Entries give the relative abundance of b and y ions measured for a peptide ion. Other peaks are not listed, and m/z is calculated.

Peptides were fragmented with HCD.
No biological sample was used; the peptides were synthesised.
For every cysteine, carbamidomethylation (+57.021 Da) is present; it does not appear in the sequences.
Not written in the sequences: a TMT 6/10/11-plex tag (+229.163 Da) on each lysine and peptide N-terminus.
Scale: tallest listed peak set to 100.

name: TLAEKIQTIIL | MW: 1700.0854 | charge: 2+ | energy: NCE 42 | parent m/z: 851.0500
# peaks
m_z 245.1860 | intensity 4 | ion y_2
m_z 331.2179 | intensity 34 | ion b_1
m_z 444.3019 | intensity 22 | ion b_2
m_z 501.3234 | intensity 43 | ion b_5(2+)
m_z 515.3391 | intensity 19 | ion b_3
m_z 557.8654 | intensity 34 | ion b_6(2+)
m_z 621.8947 | intensity 100 | ion b_7(2+)
m_z 644.3817 | intensity 25 | ion b_4
m_z 672.4186 | intensity 67 | ion b_8(2+)
m_z 700.4603 | intensity 3 | ion y_6
m_z 728.9606 | intensity 13 | ion b_9(2+)
m_z 785.5026 | intensity 4 | ion b_10(2+)
m_z 1001.6395 | intensity 5 | ion b_5
m_z 1057.7183 | intensity 2 | ion y_7
m_z 1242.7822 | intensity 2 | ion b_7
m_z 1257.7980 | intensity 1 | ion y_9
$$$$

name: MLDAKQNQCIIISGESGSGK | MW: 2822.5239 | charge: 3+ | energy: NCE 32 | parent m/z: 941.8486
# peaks
m_z 361.2107 | intensity 8 | ion b_1
m_z 376.2757 | intensity 17 | ion y_1
m_z 433.2972 | intensity 11 | ion y_2
m_z 474.2948 | intensity 10 | ion b_2
m_z 509.3120 | intensity 4 | ion b_5(2+)
m_z 520.3292 | intensity 9 | ion y_3
m_z 573.3413 | intensity 8 | ion b_6(2+)
m_z 577.3507 | intensity 18 | ion y_4
m_z 589.3217 | intensity 40 | ion b_3
m_z 630.3627 | intensity 11 | ion b_7(2+)
m_z 664.3827 | intensity 53 | ion y_5
m_z 694.3920 | intensity 20 | ion b_8(2+)
m_z 774.4073 | intensity 73 | ion b_9(2+)
m_z 793.4253 | intensity 8 | ion y_6
m_z 830.9494 | intensity 87 | ion b_10(2+)
m_z 850.4468 | intensity 35 | ion y_7
m_z 887.4914 | intensity 100 | ion b_11(2+)
m_z 937.4788 | intensity 77 | ion y_8
m_z 944.0334 | intensity 45 | ion b_12(2+)
m_z 987.5494 | intensity 18 | ion b_13(2+)
m_z 1050.5629 | intensity 33 | ion y_9
m_z 1080.5815 | intensity 11 | ion b_15(2+)
m_z 1118.1121 | intensity 14 | ion y_17(2+)
m_z 1163.6470 | intensity 22 | ion y_10
m_z 1232.1675 | intensity 6 | ion y_19(2+)
m_z 1436.7616 | intensity 4 | ion y_12
$$$$

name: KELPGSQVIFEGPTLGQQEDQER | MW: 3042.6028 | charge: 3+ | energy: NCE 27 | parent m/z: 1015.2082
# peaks
m_z 175.1190 | intensity 4 | ion y_1
m_z 304.1616 | intensity 2 | ion y_2
m_z 358.7390 | intensity 2 | ion b_2(2+)
m_z 415.2810 | intensity 6 | ion b_3(2+)
m_z 432.2201 | intensity 10 | ion y_3
m_z 535.8342 | intensity 4 | ion b_6(2+)
m_z 547.2471 | intensity 5 | ion y_4
m_z 551.7598 | intensity 1 | ion y_9(2+)
m_z 599.8635 | intensity 26 | ion b_7(2+)
m_z 649.3976 | intensity 77 | ion b_8(2+)
m_z 650.8101 | intensity 22 | ion y_11(2+)
m_z 676.2897 | intensity 5 | ion y_5
m_z 679.3207 | intensity 15 | ion y_12(2+)
m_z 705.9397 | intensity 100 | ion b_9(2+)
m_z 716.4707 | intensity 2 | ion b_2
m_z 743.8420 | intensity 4 | ion y_13(2+)
m_z 779.4739 | intensity 45 | ion b_10(2+)
m_z 804.3483 | intensity 8 | ion y_6
m_z 817.3763 | intensity 7 | ion y_14(2+)
m_z 829.5547 | intensity 8 | ion b_3
m_z 843.9952 | intensity 73 | ion b_11(2+)
m_z 872.5059 | intensity 44 | ion b_12(2+)
m_z 932.4068 | intensity 5 | ion y_7
m_z 971.5562 | intensity 9 | ion b_14(2+)
m_z 989.4283 | intensity 33 | ion y_8
m_z 1028.0981 | intensity 9 | ion b_15(2+)
m_z 1056.6089 | intensity 2 | ion b_16(2+)
m_z 1102.5123 | intensity 6 | ion y_9
m_z 1108.0349 | intensity 2 | ion y_20(2+)
m_z 1120.6382 | intensity 4 | ion b_17(2+)
m_z 1184.6675 | intensity 1 | ion b_18(2+)
m_z 1198.7196 | intensity 3 | ion b_7
m_z 1203.5601 | intensity 2 | ion y_10
m_z 1249.1887 | intensity 2 | ion b_19(2+)
m_z 1297.7880 | intensity 6 | ion b_8
m_z 1300.6128 | intensity 19 | ion y_11
m_z 1306.7023 | intensity 2 | ion b_20(2+)
m_z 1357.6343 | intensity 23 | ion y_12
m_z 1410.8721 | intensity 6 | ion b_9
m_z 1486.6769 | intensity 6 | ion y_13
m_z 1557.9404 | intensity 1 | ion b_10
m_z 1633.7452 | intensity 6 | ion y_14
m_z 1686.9830 | intensity 3 | ion b_11
m_z 1746.8293 | intensity 2 | ion y_15
$$$$